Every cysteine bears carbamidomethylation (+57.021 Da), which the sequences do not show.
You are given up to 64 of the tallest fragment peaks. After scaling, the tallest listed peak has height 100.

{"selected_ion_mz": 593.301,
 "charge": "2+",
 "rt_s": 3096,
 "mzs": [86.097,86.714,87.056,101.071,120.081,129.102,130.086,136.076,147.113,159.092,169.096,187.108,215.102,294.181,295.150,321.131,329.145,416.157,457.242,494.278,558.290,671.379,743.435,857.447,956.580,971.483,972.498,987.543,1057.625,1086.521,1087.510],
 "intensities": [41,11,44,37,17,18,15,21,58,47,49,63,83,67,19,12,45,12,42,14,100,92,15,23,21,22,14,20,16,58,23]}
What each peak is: 147.113 = y1 +K | 294.181 = y2 +F | 457.242 = y3 +Y | 558.290 = y4 +T | 671.379 = y5 +L | 857.447 = y6 +W | 1086.521 = y8 +DN | 215.102 = b2 +VD | 329.145 = b3 +N | 129.102 = y1-H2O | 130.086 = y1-NH3 | 187.108 = a2 | 416.157 = int DNW | 86.097 = immonium L/I | 87.056 = immonium N | 120.081 = immonium F | 136.076 = immonium Y | 159.092 = immonium W
Peptide call: VDNWLTYFK - high
Chemical formula: C58H80N12O15; Share of listed intensity explained: 76%; Source protein: Peptidase (RAM_31010, A0A9R0P1Y4); Residues whose order the peaks leave open: none

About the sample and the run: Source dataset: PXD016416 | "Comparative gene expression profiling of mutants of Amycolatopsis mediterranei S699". The sample was obtained from Amycolatopsis mediterranei S699. Conditions of this sample: material: cells. Proteins were subjected to digestion with trypsin. MS/MS acquired on Q Exactive.